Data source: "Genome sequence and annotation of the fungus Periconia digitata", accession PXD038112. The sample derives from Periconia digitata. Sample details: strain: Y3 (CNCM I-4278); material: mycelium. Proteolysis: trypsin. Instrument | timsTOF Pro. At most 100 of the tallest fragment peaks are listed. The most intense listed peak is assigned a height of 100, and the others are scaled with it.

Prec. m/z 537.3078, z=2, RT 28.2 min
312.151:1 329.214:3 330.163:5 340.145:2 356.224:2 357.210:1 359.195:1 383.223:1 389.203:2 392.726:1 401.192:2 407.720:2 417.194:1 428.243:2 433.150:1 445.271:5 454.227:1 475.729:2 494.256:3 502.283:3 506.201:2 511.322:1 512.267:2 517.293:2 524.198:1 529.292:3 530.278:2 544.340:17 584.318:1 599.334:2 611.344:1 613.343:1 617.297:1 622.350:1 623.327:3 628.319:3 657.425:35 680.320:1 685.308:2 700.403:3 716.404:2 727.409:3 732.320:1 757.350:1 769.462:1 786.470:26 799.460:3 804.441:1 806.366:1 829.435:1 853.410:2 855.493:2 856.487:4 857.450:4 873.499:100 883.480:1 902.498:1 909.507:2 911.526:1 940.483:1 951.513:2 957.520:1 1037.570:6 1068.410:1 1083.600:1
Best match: SLSELVAQVK (prob. 0.99)
Formula: C47H84N12O16
Error: -11.0 ppm
Share of listed intensity explained: 71%
Cleavages seen: 5 of 9
Protein match: GOLD domain-containing protein (PDIGIT_LOCUS15431, A0A9W4UTT8)
Organism: Periconia digitata
Measured neutral mass: 1072.601 Da
Residues whose order the peaks leave open: S1-L2, A7-K10
Annotated peaks: y4 445.271; y5 544.340; y6 657.425; y6^2 329.214; y7 786.470; y8 873.499; b4 417.194; b5 530.278; y3-H2O 356.224; y3-NH3 357.210; y4-NH3 428.243; y8-H2O 855.493; b5-H2O 512.267; b6-H2O 611.344; b9-H2O 909.507; a4 389.203; a5 502.283; internal LSE-H2O 312.151; internal LSE 330.163